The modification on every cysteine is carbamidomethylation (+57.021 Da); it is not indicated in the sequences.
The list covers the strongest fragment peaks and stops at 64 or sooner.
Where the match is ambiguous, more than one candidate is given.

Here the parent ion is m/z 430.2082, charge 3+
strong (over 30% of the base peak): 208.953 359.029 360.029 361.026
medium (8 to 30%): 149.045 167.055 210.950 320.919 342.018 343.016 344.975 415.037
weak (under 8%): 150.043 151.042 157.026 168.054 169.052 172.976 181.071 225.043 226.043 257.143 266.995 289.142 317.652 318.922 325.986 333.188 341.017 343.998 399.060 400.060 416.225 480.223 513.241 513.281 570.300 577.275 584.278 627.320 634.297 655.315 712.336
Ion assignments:
257.143: y5-CH4SO++
289.142: y5++
317.652: y6++
333.188: y3
416.225: y4-CH4SO
480.223: y4
513.241: b5
513.281: y5-CH4SO
570.300: y6-CH4SO
577.275: y5
584.278: b6
627.320: a7
634.297: y6
655.315: b7
712.336: b8
Ranked matches:
#1 RPGSDAAGPM[Oxidation]ASR, good
Formula: C50H85N19O19S | Intensity explained: 9% | Bond coverage: 6 of 12 | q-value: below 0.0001 | Source protein: 20 kDa antigen, putative (EHI_056490, C4M6Y3) | Location: 39-51 | Species: Entamoeba histolytica

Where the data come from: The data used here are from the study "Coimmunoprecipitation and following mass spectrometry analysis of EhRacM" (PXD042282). The biological material was derived from Entamoeba histolytica HM-1:IMSS. Sample details: strain: HM-1:IMSS; material: trophozoites; genotype: HA-EhRacM overexpression; treatment: DSP crosslinking; medium: BIS medium; extract: anti-HA co-immunoprecipitation eluate. Protein cleavage by trypsin. The spectra were recorded on Orbitrap Fusion Lumos.